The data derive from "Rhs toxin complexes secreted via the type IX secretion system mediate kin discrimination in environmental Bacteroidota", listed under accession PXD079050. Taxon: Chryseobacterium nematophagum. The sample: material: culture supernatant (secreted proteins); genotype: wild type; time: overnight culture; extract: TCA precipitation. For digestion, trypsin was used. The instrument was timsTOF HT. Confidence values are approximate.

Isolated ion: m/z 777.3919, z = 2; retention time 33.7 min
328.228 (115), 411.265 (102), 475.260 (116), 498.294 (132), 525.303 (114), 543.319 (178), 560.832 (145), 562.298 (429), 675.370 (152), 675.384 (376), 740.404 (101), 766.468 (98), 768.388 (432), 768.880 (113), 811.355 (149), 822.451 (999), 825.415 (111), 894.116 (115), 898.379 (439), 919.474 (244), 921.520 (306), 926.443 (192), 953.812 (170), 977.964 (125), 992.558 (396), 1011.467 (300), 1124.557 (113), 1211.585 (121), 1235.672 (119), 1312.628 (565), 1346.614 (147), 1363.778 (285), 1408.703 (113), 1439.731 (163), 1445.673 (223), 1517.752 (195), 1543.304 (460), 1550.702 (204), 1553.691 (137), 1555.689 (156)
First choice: LQTSLISEEDYQK
Est. probability: 0.99
PTMs: none
Chemical formula: C67H108N16O26
Matched intensity: 28%
Bond coverage: 6 of 12
Measured neutral mass: 1552.769 Da
Order taken from the database: L1-Q2, E8-K13
Interpreted peaks:
328.228 115 unknown
411.265 102 unknown
475.260 116 unknown
498.294 132 unknown
525.303 114 b5-H2O
543.319 178 b5
560.832 145 unknown
562.298 429 unknown
675.370 152 unknown
675.384 376 unknown
740.404 101 unknown
766.468 98 unknown
768.388 432 p-H2O^2
768.880 113 p-NH3^2
811.355 149 y6
822.451 999 unknown
825.415 111 unknown
894.116 115 unknown
898.379 439 y7
919.474 244 unknown
921.520 306 unknown
926.443 192 unknown
953.812 170 unknown
977.964 125 unknown
992.558 396 unknown
1011.467 300 y8
1124.557 113 y9
1211.585 121 y10
1235.672 119 unknown
1312.628 565 y11
1346.614 147 unknown
1363.778 285 unknown
1408.703 113 unknown
1439.731 163 unknown
1445.673 223 unknown
1517.752 195 unknown
1543.304 460 unknown
1550.702 204 unknown
1553.691 137 unknown
1555.689 156 unknown